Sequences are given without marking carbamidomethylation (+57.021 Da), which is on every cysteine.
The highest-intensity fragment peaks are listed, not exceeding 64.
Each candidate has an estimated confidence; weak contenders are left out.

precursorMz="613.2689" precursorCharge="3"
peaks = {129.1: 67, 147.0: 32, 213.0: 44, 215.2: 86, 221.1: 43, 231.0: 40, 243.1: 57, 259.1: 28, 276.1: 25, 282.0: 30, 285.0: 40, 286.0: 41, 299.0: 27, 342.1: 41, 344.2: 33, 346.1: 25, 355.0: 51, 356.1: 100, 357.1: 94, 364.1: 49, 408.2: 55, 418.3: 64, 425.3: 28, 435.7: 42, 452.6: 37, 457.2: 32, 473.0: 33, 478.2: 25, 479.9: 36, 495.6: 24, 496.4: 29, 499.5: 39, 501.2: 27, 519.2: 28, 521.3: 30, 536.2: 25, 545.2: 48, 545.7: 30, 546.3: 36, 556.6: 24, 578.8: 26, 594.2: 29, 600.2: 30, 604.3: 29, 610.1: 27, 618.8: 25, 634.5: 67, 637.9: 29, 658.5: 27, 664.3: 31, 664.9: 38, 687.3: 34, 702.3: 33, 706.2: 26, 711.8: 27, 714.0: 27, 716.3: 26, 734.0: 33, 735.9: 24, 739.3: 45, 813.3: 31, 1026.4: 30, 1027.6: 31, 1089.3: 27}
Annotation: 147.0 is y1, 408.2 is y3, 521.3 is y4, 658.5 is y5, 1089.3 is y9, 545.2 is y9^2+, 364.1 is y9^3+, 618.8 is y10^2+, 734.0 is y12^2+, 243.1 is b2, 501.2 is b4, 716.3 is b12^2+, 129.1 is y1-H2O, 276.1 is y2-H2O, 536.2 is y9-H2O^2+, 215.2 is a2, 344.2 is a3
Proposed peptides:
1. IEEETFDNSDHINM(ox)K	0.99
Monoisotopic mass: 1836.7836 Da; Precursor error: +0.7 ppm; Share of listed intensity explained: 28%; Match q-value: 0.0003; Protein: Riboflavin biosynthesis protein RibBA (ribBA, Q10WC5); Species: Trichodesmium erythraeum; Precursor neutral mass: 1836.785 Da; Stretches of unproven order: I1-E2, D7-D10, N13-M14

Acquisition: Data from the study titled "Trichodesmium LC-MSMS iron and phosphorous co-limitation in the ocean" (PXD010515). Origin (species): Trichodesmium erythraeum IMS101. Sample details: strain: IMS101. Peptides were produced with trypsin as the protease. For these measurements the instrument was Orbitrap Fusion. MS2 resolution: low (0.5 m/z tolerance).